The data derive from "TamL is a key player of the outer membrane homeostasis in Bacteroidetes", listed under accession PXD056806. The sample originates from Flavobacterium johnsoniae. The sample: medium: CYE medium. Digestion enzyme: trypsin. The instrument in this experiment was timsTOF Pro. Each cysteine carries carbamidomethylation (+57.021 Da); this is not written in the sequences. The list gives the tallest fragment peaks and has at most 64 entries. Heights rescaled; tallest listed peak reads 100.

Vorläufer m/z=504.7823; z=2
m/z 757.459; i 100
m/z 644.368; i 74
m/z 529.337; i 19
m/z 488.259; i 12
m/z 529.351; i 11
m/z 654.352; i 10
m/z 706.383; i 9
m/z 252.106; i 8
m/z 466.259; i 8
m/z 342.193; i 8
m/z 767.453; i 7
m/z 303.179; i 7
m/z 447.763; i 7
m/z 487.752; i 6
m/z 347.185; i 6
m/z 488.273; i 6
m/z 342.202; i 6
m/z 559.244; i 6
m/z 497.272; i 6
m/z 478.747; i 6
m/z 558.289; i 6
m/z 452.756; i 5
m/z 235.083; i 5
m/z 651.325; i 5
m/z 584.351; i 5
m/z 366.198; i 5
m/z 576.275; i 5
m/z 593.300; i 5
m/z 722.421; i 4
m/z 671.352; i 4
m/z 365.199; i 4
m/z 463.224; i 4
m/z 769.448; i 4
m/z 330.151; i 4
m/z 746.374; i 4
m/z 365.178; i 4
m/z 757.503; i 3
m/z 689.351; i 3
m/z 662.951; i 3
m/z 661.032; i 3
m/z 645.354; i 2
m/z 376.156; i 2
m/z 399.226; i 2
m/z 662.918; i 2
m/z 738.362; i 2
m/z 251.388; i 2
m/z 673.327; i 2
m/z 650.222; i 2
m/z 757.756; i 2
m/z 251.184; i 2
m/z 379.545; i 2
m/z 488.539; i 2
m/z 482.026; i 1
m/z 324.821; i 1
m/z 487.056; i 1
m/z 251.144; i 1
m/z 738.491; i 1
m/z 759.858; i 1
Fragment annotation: 303.179 is y3+ | 529.351 is y5+ | 644.368 is y6+ | 757.459 is y7+ | 447.763 is y8++ | 252.106 is b2+ | 365.199 is b3+ | 593.300 is b5+ | 706.383 is b6+ | 235.083 is b2-NH3+ | 347.185 is b3-H2O+ | 576.275 is b5-NH3+ | 689.351 is b6-NH3+ | 746.374 is b7-NH3+ | 342.202 is internal IDI | 399.226 is internal DIIG
Possible identities:
- NHIDIIGAR	near certain, 99%
PTMs: none; Elemental formula: C43H73N15O13; Bond coverage: 6 of 8; Order taken from the database: G7-R9